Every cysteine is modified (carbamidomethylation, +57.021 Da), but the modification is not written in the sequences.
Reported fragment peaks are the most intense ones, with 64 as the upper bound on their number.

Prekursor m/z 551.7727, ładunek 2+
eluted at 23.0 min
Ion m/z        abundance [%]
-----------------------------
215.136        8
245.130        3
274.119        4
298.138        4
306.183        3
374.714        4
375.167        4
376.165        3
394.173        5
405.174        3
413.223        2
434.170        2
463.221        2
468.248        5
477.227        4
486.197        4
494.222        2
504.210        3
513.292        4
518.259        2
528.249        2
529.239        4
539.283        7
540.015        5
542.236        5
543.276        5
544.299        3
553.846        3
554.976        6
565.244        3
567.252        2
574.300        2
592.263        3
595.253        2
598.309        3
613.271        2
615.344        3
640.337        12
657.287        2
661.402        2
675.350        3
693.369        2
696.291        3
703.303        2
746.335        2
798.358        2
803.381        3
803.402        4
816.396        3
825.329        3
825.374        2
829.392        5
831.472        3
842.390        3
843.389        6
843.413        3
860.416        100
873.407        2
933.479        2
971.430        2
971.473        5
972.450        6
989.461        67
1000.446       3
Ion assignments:
468.248: y4
539.283: y5 +A
640.337: y6 +T
803.402: y7 +Y
860.416: y8 +G
989.461: y9 +E
463.221: b4
798.358: b7 +TAY
843.389: y8-NH3
972.450: y9-NH3
215.136: a2
Plausible peptides:
- IEGYTAYGTK (near certain)
Modified residues: none; Chemical formula: C50H75N11O17; Calculated monoisotopic mass: 1101.5342 Da; Precursor mass error: -3.1 ppm; Matched intensity: 57%; Backbone bonds with an ion: 7 of 9; Order taken from the database: G8-K10

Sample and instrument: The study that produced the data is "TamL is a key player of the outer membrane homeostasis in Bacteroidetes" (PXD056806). Species: Flavobacterium johnsoniae. Protease: trypsin. What were the spectra measured on? timsTOF Pro.